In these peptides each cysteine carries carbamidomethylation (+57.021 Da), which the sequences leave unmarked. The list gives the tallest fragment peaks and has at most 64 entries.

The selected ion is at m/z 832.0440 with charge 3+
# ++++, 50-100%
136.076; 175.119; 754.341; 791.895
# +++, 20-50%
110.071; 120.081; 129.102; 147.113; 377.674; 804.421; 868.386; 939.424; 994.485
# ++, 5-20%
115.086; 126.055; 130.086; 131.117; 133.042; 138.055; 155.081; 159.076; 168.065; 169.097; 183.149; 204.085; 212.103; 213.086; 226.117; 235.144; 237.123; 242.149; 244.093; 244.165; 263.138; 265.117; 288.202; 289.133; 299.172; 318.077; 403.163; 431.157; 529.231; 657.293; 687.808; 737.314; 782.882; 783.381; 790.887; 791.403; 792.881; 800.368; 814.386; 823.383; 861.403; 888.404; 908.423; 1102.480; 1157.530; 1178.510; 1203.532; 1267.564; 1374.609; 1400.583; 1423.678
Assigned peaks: 175.119 (y1 +R); 529.231 (y4 +GCH); 265.117 (y4^2); 657.293 (y5 +Q); 754.341 (y6 +P); 377.674 (y6^2); 868.386 (y7 +N); 939.424 (y8 +A); 1102.480 (y9 +Y); 1203.532 (y10 +T); 888.404 (y16^2); 318.077 (b2 +(ac)-CD); 431.157 (b3 +L); 1178.510 (b10); 737.314 (y6-17); 1374.609 (b12-18); 687.808 (b12-18^2); 403.163 (a3); 155.081 (int PG); 159.076 (int TG); 212.103 (int NP); 226.117 (int PQ); 289.133 (int CK); 110.071 (imm(H)); 120.081 (imm(F)); 133.042 (imm(C(cam))); 136.076 (imm(Y))
Top candidate: (ac)-CDLCKPGFTGLTYANPQGCHR, probability 0.85 or something unlisted, probability 0.15
Modifications: acetylation on the N-terminus
Chemical formula: C105H160N32O33S3
Theoretical neutral mass: 2493.0988 Da
Share of listed intensity explained: 54%
Backbone bonds with an ion: 12 of 20
Residues whose order the peaks leave open: C1-D2, C4-K5, P6-G10, G18-H20

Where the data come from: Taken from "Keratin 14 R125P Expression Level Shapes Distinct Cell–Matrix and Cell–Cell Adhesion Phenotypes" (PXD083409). The biological source of the sample is Homo sapiens. Sample conditions: material: integrin adhesion complexes from keratinocytes; time: 72 h culture; extract: DTBP-crosslinked integrin adhesion complex isolation, in-gel trypsin digestion. Proteins were proteolysed with trypsin. Tandem mass spectra were obtained on Q Exactive HF.